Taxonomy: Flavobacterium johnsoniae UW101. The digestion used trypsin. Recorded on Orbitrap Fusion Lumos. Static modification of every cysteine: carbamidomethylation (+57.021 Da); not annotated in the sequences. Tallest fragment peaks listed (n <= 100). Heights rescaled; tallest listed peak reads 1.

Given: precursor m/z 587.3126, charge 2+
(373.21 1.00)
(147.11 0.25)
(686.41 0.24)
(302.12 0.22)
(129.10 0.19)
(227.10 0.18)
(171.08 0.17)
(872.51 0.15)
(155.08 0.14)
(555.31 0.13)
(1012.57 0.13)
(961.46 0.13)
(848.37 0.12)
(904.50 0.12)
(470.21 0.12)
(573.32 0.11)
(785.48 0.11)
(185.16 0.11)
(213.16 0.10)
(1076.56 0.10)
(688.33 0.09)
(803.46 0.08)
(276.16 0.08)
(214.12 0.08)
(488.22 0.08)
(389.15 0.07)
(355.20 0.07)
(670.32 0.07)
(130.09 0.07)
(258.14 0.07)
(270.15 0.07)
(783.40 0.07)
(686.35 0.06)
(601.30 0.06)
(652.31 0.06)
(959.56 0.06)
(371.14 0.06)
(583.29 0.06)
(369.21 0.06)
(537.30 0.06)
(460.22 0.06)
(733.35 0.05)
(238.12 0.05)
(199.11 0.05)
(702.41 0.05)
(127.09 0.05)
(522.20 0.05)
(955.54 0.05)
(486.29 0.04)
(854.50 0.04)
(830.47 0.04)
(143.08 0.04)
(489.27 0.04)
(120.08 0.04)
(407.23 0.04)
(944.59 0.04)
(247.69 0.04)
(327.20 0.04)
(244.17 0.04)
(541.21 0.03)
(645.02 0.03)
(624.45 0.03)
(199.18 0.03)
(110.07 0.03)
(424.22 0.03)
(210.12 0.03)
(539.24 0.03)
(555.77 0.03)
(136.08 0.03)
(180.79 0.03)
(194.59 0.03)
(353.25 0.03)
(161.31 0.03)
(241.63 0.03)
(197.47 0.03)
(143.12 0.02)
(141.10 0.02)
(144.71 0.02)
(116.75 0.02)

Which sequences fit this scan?
  PGM[Oxidation]SVISIPEK (confidence 90%)
  P[Oxidation]GMSVISIPEK (confidence 5%)
The doubt is over which residue is modified.

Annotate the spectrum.
a2 at 127.09, y1-H2O at 129.10, y1-NH3 at 130.09, y1 at 147.11, b2 at 155.08, internal-VI-CO at 185.16, internal-PE-CO at 199.11, internal-VI at 213.16, internal-PE at 227.10, b3-CH4SO at 238.12, y2-H2O at 258.14, y2 at 276.16, b3 at 302.12, y3-H2O at 355.20, b4-H2O at 371.14, y3 at 373.21, b4 at 389.15, b5-CH4SO at 424.22, a5 at 460.22, b5-H2O at 470.21, y4 at 486.29, b5 at 488.22, b6-CH4SO at 537.30, y5-H2O at 555.31, y5 at 573.32, b6-H2O at 583.29, b6 at 601.30, b7-H2O at 670.32, y6 at 686.41, b7 at 688.33, b8-H2O at 783.40, y7 at 785.48, y8-H2O at 854.50, y8 at 872.51, y9-CH4SO at 955.54, y10-CH4SO at 1012.57, y10 at 1076.56